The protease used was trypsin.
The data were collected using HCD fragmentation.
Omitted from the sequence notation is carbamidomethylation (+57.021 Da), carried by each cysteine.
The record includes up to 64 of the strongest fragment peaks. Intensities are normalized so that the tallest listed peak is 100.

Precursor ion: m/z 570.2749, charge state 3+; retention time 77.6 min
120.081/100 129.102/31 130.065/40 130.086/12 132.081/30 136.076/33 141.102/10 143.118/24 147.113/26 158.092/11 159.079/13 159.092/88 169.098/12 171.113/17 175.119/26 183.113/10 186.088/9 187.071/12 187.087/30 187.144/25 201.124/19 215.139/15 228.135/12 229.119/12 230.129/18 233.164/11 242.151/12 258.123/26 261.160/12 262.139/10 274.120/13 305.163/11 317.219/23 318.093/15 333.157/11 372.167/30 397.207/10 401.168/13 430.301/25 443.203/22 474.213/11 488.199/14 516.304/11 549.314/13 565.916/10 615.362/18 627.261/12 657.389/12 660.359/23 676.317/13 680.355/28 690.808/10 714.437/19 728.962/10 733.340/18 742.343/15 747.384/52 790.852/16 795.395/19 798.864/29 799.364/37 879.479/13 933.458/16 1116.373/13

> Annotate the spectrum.
147.113: y1, 317.219: y3, 430.301: y4, 660.359: y6, 747.384: y7, 933.458: y8, 258.123: b2, 372.167: b3, 443.203: b4, 129.102: y1-H2O, 130.086: y1-NH3, 230.129: a2, 318.093: SDD internal, 333.157: NAF internal, 401.168: DDLG internal, 120.081: Imm-F, 159.092: Imm-W

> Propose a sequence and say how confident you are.
1. AWNAFADWSDDLGIK (prob. 90%)